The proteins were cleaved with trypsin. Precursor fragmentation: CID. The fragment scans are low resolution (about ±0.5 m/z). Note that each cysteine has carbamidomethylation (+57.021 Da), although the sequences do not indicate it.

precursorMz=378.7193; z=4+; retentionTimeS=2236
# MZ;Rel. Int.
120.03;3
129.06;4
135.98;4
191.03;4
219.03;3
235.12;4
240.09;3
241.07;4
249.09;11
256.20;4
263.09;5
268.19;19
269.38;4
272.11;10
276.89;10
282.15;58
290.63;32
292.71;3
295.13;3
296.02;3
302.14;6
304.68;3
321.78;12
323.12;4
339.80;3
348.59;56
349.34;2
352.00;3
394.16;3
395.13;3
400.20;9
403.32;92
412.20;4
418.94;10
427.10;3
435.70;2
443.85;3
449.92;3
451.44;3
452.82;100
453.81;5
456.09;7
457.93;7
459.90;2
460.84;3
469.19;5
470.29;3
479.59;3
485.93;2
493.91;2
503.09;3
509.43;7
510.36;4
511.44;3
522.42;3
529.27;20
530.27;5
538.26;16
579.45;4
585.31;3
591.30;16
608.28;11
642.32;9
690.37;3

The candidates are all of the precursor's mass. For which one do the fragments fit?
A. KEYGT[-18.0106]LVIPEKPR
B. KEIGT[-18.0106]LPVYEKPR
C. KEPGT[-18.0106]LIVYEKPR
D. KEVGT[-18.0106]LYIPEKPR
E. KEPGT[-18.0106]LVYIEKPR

KEPGT[-18.0106]LVYIEKPR, option E. Totals of matched b and y ions: 6 for A, 6 for B, 12 for C, 7 for D and 17 for E.

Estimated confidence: good, 85%
Matched peaks: 135.98 is imm. Y, 240.09 is b2-18, 241.07 is b2-17, 272.11 is y2, 321.78 is y5^2, 400.20 is y3, 403.32 is y6^2, 412.20 is b4, 418.94 is y11^3, 435.70 is b8^2, 452.82 is y7^2, 529.27 is y4, 530.27 is y4+i, 591.30 is b6-17, 608.28 is b6, 642.32 is y5